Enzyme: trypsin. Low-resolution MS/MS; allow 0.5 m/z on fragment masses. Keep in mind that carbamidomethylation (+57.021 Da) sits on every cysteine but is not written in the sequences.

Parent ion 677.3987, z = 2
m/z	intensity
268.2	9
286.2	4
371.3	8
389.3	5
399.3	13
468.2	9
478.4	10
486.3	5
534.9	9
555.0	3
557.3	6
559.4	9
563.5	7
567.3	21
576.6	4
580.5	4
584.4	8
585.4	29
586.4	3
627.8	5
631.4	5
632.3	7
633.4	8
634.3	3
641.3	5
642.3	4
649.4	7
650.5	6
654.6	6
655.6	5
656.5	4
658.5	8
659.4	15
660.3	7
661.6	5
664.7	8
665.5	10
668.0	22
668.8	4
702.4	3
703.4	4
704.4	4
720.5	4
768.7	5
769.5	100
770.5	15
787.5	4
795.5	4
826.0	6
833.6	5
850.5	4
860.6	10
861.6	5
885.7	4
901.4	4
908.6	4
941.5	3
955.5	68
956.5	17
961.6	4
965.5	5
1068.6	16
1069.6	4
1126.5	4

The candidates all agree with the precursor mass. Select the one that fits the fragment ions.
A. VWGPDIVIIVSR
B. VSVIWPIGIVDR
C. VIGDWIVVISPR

(B)

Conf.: 99%
Fragment annotation: {"389.3": "y3", "559.4": "y5", "769.5": "y7", "955.5": "y8", "478.4": "y8(2+)", "1068.6": "y9", "534.9": "y9(2+)", "584.4": "y10(2+)", "286.2": "b3", "399.3": "b4", "585.4": "b5", "795.5": "b7", "268.2": "b3-H2O", "567.3": "b5-H2O", "371.3": "a4", "557.3": "a5", "586.4": "b5 13C", "770.5": "y7 13C", "956.5": "y8 13C", "1069.6": "y9 13C"}